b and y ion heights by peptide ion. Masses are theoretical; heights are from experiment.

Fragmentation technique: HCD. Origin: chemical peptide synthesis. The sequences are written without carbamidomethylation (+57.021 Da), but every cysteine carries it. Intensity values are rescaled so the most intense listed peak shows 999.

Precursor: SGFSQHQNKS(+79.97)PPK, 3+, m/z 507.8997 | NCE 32
145.06, Intensität 320 <b2>
147.11, Intensität 90 <y1>
244.17, Intensität 190 <y2>
292.13, Intensität 90 <b3>
341.22, Intensität 999 <y3>
507.74, Intensität 30 <b9²⁺>
508.24, Intensität 420 <y8²⁺>
572.27, Intensität 60 <y9²⁺>
615.78, Intensität 549 <y10²⁺>
689.32, Intensität 290 <y11²⁺>
717.83, Intensität 190 <y12²⁺>
1014.48, Intensität 30 <b9>
1015.47, Intensität 50 <y8>

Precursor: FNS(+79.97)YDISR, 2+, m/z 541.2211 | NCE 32
175.12, Intensität 290 <y1>
262.12, Intensität 330 <b2>
262.15, Intensität 509 <y2>
375.24, Intensität 659 <y3>
429.12, Intensität 70 <b3>
490.26, Intensität 999 <y4>
653.33, Intensität 609 <y5>
820.32, Intensität 310 <y6>
934.37, Intensität 120 <y7>

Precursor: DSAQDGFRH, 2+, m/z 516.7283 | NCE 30
156.08, Intensität 410 <y1>
203.07, Intensität 330 <b2>
274.10, Intensität 70 <b3>
312.18, Intensität 140 <y2>
380.18, Intensität 210 <y6²⁺>
402.16, Intensität 60 <b4>
415.70, Intensität 470 <y7²⁺>
459.21, Intensität 280 <y8²⁺>
516.27, Intensität 759 <y4>
631.29, Intensität 999 <y5>
759.35, Intensität 619 <y6>
830.39, Intensität 320 <y7>
877.38, Intensität 220 <b8>

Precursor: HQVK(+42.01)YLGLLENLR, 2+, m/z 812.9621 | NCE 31
175.12, Intensität 80 <y1>
266.12, Intensität 759 <b2>
288.20, Intensität 30 <y2>
365.19, Intensität 190 <b3>
402.25, Intensität 110 <y3>
531.29, Intensität 80 <y4>
535.30, Intensität 220 <b4>
644.37, Intensität 120 <y5>
698.36, Intensität 100 <b5>
744.43, Intensität 40 <y12²⁺>
757.46, Intensität 70 <y6>
811.45, Intensität 110 <b6>
814.48, Intensität 509 <y7>
868.47, Intensität 40 <b7>
927.56, Intensität 390 <y8>
981.55, Intensität 60 <b8>
1090.63, Intensität 549 <y9>
1094.64, Intensität 10 <b9>
1223.68, Intensität 20 <b10>
1260.73, Intensität 639 <y10>
1359.80, Intensität 999 <y11>
1487.86, Intensität 240 <y12>

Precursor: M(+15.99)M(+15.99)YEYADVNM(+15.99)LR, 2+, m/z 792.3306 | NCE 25
175.12, Intensität 124 <y1>
288.20, Intensität 113 <y2>
295.08, Intensität 937 <b2>
435.24, Intensität 72 <y3>
458.14, Intensität 360 <b3>
499.24, Intensität 21 <y8²⁺>
549.28, Intensität 433 <y4>
587.18, Intensität 577 <b4>
645.30, Intensität 21 <y10²⁺>
648.35, Intensität 288 <y5>
718.81, Intensität 41 <y11²⁺>
750.25, Intensität 206 <b5>
763.38, Intensität 587 <y6>
821.28, Intensität 113 <b6>
834.41, Intensität 876 <y7>
936.31, Intensität 103 <b7>
997.48, Intensität 999 <y8>
1035.38, Intensität 62 <b8>
1126.52, Intensität 690 <y9>
1289.58, Intensität 947 <y10>
1436.62, Intensität 51 <y11>

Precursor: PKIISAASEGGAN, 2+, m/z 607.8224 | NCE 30
133.06, Intensität 999 <y1>
204.10, Intensität 280 <y2>
226.15, Intensität 240 <b2>
261.12, Intensität 110 <y3>
318.14, Intensität 220 <y4>
339.24, Intensität 200 <b3>
447.18, Intensität 100 <y5>
452.32, Intensität 340 <b4>
477.77, Intensität 90 <b10²⁺>
506.28, Intensität 140 <b11²⁺>
534.22, Intensität 150 <y6>
539.36, Intensität 90 <b5>
541.80, Intensität 120 <b12²⁺>
605.25, Intensität 110 <y7>
610.39, Intensität 200 <b6>
676.29, Intensität 30 <y8>
681.43, Intensität 320 <b7>
763.32, Intensität 140 <y9>
768.46, Intensität 130 <b8>
897.50, Intensität 220 <b9>
954.53, Intensität 120 <b10>
1011.55, Intensität 390 <b11>
1082.58, Intensität 410 <b12>

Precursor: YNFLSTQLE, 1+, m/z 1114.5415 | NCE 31
148.06, Intensität 60 <y1>
261.14, Intensität 40 <y2>
278.11, Intensität 999 <b2>
389.20, Intensität 60 <y3>
425.18, Intensität 929 <b3>
490.25, Intensität 40 <y4>
538.27, Intensität 170 <b4>
577.28, Intensität 40 <y5>
625.30, Intensität 70 <b5>
726.35, Intensität 20 <b6>
854.40, Intensität 50 <b7>
967.49, Intensität 40 <b8>

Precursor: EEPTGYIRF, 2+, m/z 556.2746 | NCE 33
166.09, Intensität 110 <y1>
259.09, Intensität 130 <b2>
322.19, Intensität 120 <y2>
378.71, Intensität 10 <y6²⁺>
427.23, Intensität 849 <y7²⁺>
435.27, Intensität 180 <y3>
598.33, Intensität 140 <y4>
655.36, Intensität 879 <y5>
756.40, Intensität 959 <y6>
853.46, Intensität 999 <y7>
946.46, Intensität 20 <b8>
982.50, Intensität 20 <y8>

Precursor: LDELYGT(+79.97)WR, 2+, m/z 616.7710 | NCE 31
175.12, Intensität 230 <y1>
229.12, Intensität 819 <b2>
358.16, Intensität 999 <b3>
361.20, Intensität 410 <y2>
599.23, Intensität 210 <y4>
762.30, Intensität 400 <y5>
875.38, Intensität 170 <y6>
1119.45, Intensität 170 <y8>